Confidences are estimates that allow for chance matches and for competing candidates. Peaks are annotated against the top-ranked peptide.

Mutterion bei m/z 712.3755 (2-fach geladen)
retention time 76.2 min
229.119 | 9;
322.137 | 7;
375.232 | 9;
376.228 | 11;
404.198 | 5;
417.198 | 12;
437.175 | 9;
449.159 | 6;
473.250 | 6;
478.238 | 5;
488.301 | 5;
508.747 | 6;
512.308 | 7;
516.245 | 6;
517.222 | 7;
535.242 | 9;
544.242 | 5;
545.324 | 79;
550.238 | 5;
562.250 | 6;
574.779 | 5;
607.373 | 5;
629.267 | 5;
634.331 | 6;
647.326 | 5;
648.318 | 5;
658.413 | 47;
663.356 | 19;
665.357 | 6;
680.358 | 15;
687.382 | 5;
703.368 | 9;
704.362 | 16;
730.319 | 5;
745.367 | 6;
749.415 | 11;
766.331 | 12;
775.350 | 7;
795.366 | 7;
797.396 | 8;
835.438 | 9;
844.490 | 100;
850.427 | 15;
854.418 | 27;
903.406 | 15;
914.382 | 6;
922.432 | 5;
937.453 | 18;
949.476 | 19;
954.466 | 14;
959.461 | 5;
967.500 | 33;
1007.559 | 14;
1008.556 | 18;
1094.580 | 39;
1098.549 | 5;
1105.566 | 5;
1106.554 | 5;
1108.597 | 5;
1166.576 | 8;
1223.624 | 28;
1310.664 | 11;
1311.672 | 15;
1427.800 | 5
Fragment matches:
- 488.301: y_4
- 545.324: y_5
- 658.413: y_6
- 844.490: y_7
- 1007.559: y_8
- 1094.580: y_9
- 1223.624: y_10
- 1310.664: y_11
- 417.198: b_4
- 766.331: b_6
- 647.326: y_11-NH3(2+)
- 562.250: b_5-H2O
- 703.368: precursor-H2O(2+)
- 1311.672: y_11+i
Interpretation: LSESYWIGLVEK (99%)
Modified residues: none; Calculated monoisotopic mass: 1422.7395 Da; Error: -2.1 ppm; Intensity explained: 45%; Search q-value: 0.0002; Measured neutral mass: 1422.736 Da; Order taken from the database: L9-K12
Another precursor seems to contribute: EVVMLGYGSMIAR [z=2] - b_2 229.119, y_6 634.331, y_7 797.396, y_8 854.418, y_9 967.500

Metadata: Digestion: trypsin. Instrument | timsTOF Pro.